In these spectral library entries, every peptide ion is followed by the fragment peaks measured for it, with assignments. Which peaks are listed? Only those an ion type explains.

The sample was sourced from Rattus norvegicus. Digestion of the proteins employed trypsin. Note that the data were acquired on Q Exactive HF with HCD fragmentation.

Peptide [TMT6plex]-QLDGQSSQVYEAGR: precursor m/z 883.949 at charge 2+
```
    (112.087,4) R-NH3 immonium
    (136.076,6) Y immonium
    (157.109,4) y1-H2O
    (158.093,6) y1-NH3
    (175.120,31) y1
    (215.113,5) y2-NH3
    (230.171,44) tag ion
    (232.141,6) y2
    (286.149,9) y3-NH3
    (293.113,5) YE internal
    (303.178,38) y3
    (330.234,19) a1
    (358.229,63) b1
    (432.220,6) y4
    (443.321,6) a2
    (471.315,22) b2
    (586.340,100) b3
    (595.280,14) y5
    (694.355,6) y6
    (771.418,17) b5
    (858.455,9) b6
    (874.939,22) p-H2O++
    (875.444,48) p-NH3++
    (909.446,7) y8
    (945.488,9) b7
    (996.476,10) y9
    (1055.532,4) b8-H2O
    (1073.545,16) b8
    (1172.615,21) b9
    (1181.556,81) y11
    (1296.589,23) y12
    (1335.661,7) b10
    (1409.668,33) y13
    (1464.704,14) b11
    (1592.771,7) b13
```
Estimated probability: 99%